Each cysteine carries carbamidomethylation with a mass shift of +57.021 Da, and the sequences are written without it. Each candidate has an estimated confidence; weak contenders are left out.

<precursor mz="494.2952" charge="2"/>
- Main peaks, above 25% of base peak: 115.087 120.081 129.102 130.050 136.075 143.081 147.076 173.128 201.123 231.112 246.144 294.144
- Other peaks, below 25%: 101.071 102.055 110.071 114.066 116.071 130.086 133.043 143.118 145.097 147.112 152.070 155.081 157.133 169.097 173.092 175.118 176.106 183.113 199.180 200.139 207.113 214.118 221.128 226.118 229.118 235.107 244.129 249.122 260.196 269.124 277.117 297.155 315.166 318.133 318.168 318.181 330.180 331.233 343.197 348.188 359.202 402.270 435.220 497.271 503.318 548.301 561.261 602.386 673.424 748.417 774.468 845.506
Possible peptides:
#1 AAATAVTAALK	99%
Elemental formula: C43H78N12O14; Intensity explained: 31%; Bond coverage: 9 of 10; Observed mass: 986.576 Da
Labelled peaks:
b2: 143.081
a2: 115.087
y1-18: 129.102
y1: 147.112
AAT internal: 244.129
y5: 503.318
y6: 602.386
b3: 214.118
AAT-18 internal: 226.118
y7: 673.424
y2: 260.196
ATAV internal: 343.197
y4: 402.270
y1-17: 130.086
y8: 774.468
b4-18: 297.155
b4: 315.166
y9: 845.506
y3: 331.233

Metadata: The analysed material came from Rattus norvegicus. The peptides come from proteins digested with trypsin.